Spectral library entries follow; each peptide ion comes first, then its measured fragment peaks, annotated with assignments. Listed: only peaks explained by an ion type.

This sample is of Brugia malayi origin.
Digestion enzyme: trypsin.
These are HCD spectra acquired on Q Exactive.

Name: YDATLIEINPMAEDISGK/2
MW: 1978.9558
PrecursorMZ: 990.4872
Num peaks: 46
129.102 17 y(1)-H2O
130.086 10 y(1)-NH3
136.075 100 imm Y
147.112 14 y(1)
155.081 9 int AT-H2O
159.076 10 int DA-CO
173.092 10 int AT
187.071 9 int DA
187.143 18 int TL-CO
197.128 15 int TL-H2O
201.105 24 int PM-CO
201.123 8 int IS
204.133 15 y(2)
212.102 10 int NP
215.138 26 int TL
229.100 24 int PM
243.133 19 int IE
251.102 25 a(2)
270.108 48 int DAT-H2O
279.096 71 b(2)
288.118 20 int DAT
291.165 42 y(3)
300.136 19 int PMA
316.113 12 int AED
343.142 10 int NPM
350.134 17 b(3)
401.204 16 int DATL
404.249 13 y(4)
429.178 13 int PMAE
433.170 33 b(4)-H2O
451.180 10 b(4)
519.275 15 y(5)
536.269 9 a(5)
544.204 25 int PMAED
546.254 21 b(5)-H2O
564.265 19 b(5)
648.320 10 y(6)
659.337 9 b(6)-H2O
677.348 12 b(6)
719.353 12 y(7)
806.391 11 b(7)
947.448 50 y(9)
1061.488 39 y(10)
1174.571 22 y(11)
1303.615 35 y(12)
1416.695 19 y(13)
Estimated probability: 0.99

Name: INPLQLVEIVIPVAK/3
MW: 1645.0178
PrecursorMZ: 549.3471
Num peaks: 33
101.071 14 imm Q
102.055 18 imm E
129.102 27 y(1)-H2O
130.086 16 y(1)-NH3
147.113 15 y(1)
169.133 25 int PV-CO
183.149 30 int PL-CO
185.164 30 int LV-CO
197.128 38 int PV
200.139 12 a(2)
201.123 17 y(2)-NH3
211.108 10 b(2)-NH3
211.144 22 int PL
213.159 15 int LV
215.139 13 int EI-CO
218.150 30 y(2)
228.134 22 b(2)
229.117 14 int VE
243.134 15 int EI
268.165 22 int PVA
310.212 9 int VIP
339.202 50 int PLQ
342.202 12 int LVE
414.270 100 y(4)
452.285 11 int PLQL
527.353 25 y(5)
566.328 25 b(5)
604.885 11 y(11)^2
626.421 32 y(6)
679.411 26 b(6)
739.501 13 y(7)
868.547 27 y(8)
907.526 16 b(8)
Estimated probability: 0.99

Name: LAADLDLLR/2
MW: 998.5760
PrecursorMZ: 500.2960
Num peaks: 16
157.134 88 a(2)
158.092 20 y(1)-NH3
175.119 67 y(1)
185.128 98 b(2)
256.165 8 b(3)
258.109 12 int AAD
271.176 17 y(2)-NH3
288.203 9 y(2)
344.145 14 int DLD
401.287 35 y(3)
415.181 8 int ADLD
516.314 24 y(4)
629.398 40 y(5)
744.425 35 y(6)
815.462 100 y(7)
886.499 37 y(8)
Estimated probability: 0.99